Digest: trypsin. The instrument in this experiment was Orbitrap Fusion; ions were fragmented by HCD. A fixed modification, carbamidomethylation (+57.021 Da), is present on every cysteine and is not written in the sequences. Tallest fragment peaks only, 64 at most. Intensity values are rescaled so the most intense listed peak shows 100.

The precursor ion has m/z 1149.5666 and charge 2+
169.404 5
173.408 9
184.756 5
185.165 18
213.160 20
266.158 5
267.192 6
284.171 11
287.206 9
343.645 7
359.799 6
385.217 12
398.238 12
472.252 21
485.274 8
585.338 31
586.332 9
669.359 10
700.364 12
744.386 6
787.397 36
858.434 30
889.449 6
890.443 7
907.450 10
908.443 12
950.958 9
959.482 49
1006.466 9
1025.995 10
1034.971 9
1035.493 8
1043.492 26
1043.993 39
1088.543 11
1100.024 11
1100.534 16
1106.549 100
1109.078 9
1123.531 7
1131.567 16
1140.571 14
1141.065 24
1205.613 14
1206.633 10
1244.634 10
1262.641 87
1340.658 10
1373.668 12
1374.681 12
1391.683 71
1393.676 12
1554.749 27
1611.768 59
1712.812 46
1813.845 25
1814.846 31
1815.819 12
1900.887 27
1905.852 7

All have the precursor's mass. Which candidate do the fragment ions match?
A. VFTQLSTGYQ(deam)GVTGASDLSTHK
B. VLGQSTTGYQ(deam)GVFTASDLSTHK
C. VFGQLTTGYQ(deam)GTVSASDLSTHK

Candidate B. Matching b and y ions: 8 for A, 25 for B and 8 for C.

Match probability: 0.99
Peak labels:
- 1106.549: y(10)+
- 1262.641: y(12)+
- 1391.683: y(13)+
- 1611.768: y(15)+
- 959.482: y(9)+
- 1712.812: y(16)+
- 1043.993: y(20)++ isotope
- 787.397: y(7)+
- 1814.846: y(17)+ isotope
- 585.338: y(5)+
- 858.434: y(8)+
- 1900.887: y(18)+
- 1554.749: y(14)+
- 1043.492: y(20)++
- 1813.845: y(17)+
- 1141.065: precursor-NH3++
- 472.252: y(4)+
- 213.160: b(2)+
- 185.165: a(2)+
- 1100.534: y(21)++ isotope
- 1205.613: y(11)+
- 1140.571: precursor-H2O++
- 1374.681: y(13)-H2O+ isotope
- 1373.668: y(13)-H2O+
- 398.238: b(4)+
- 385.217: y(3)+
- 700.364: y(6)+
- 1088.543: y(10)-H2O+
- 1100.024: y(21)++
- 284.171: y(2)+
- 669.359: b(7)-H2O+
- 1244.634: y(12)-H2O+
- 907.450: b(9)+
- 1034.971: y(20)-NH3++
- 1006.466: y(19)-NH3++
- 950.958: y(18)++
- 485.274: b(5)+
- 744.386: b(8)+
- 889.449: b(9)-H2O+